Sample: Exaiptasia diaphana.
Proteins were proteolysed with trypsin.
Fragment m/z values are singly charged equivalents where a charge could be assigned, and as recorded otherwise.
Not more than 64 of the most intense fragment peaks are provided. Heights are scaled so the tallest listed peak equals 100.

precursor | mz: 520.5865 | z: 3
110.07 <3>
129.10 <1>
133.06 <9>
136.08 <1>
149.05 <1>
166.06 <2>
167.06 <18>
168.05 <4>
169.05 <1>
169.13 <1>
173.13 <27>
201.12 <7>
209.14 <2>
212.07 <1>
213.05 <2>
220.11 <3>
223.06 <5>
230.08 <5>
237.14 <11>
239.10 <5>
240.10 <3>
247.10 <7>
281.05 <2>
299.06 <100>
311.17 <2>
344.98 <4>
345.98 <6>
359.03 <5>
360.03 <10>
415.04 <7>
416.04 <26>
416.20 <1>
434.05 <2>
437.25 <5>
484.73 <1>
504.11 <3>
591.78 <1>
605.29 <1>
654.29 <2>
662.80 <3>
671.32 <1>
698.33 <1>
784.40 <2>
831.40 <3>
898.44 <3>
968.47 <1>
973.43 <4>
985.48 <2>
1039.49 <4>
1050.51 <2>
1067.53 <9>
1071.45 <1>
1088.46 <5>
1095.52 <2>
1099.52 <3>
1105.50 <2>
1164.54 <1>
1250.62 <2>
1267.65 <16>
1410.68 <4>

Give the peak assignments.
a2 at 173.13; y1 at 133.06; b2 at 201.12; y2 at 247.10; b4 at 437.25; y2-17 at 230.08; b13-17 at 1410.68; b8 at 898.44; b10 at 1099.52; immonium H at 110.07; y10-18 at 1105.50; b7 at 784.40; b9 at 985.48; b6^2 at 311.17; y12-18^2 at 671.32; b11-18^2 at 591.78; immonium Y at 136.08

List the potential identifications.
SIVHPSYNSNTLNN
Estimated confidence: 99%
Also possible: none in contention

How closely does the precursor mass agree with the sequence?
The theoretical m/z is 520.5865, which gives an error of +0.1 ppm.